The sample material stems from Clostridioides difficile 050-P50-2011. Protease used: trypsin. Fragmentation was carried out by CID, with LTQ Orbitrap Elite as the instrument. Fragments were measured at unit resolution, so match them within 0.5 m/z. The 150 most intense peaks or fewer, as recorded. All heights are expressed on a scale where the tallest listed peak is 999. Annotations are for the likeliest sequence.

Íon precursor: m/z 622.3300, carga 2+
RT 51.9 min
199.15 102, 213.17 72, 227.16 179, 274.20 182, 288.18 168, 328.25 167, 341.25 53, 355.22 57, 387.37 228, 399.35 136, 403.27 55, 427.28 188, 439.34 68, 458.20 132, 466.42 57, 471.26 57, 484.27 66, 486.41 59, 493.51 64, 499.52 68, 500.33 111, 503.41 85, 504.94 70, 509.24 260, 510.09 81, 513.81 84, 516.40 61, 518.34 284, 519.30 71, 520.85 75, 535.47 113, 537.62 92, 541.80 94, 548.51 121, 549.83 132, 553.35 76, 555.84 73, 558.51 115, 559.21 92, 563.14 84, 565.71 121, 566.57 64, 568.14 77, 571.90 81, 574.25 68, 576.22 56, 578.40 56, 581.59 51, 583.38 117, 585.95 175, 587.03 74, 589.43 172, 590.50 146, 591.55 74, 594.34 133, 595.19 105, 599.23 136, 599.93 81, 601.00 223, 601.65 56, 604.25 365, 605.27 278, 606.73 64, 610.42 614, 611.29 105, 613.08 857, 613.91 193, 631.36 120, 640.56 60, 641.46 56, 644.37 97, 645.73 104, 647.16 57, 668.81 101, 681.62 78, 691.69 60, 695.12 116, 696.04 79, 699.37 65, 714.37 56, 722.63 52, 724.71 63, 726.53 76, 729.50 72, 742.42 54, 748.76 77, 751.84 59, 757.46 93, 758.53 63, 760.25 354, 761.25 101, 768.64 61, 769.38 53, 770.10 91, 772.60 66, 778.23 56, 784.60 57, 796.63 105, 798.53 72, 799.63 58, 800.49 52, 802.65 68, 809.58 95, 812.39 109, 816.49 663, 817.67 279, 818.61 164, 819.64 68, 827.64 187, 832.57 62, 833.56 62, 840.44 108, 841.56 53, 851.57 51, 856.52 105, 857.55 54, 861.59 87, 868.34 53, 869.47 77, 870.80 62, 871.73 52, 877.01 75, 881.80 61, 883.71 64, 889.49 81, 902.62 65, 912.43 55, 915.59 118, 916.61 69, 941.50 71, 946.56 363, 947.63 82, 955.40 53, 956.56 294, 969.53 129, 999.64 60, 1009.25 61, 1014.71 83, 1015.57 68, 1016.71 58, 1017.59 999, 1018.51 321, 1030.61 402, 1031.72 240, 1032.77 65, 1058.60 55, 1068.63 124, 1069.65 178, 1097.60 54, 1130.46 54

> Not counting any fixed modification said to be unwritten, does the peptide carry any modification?
No reportable modification.

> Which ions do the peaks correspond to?
288.18 y2, 403.27 y3, 518.34 y4, 631.36 y5, 889.49 y7, 946.56 y8, 1017.59 y9, 227.16 b2, 484.27 b5, 726.53 b7, 841.56 b8, 956.56 b9, 1069.65 b10, 742.42 y6-H2O, 999.64 y9-H2O, 466.42 b5-H2O, 500.33 y4-H2O or y9-H2O 2+, 613.08 parent-H2O 2+, 519.30 y4 isotope, 947.63 y8 isotope, 1018.51 y9 isotope

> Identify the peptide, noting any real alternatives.
LLAGEEIDDIR [0.99]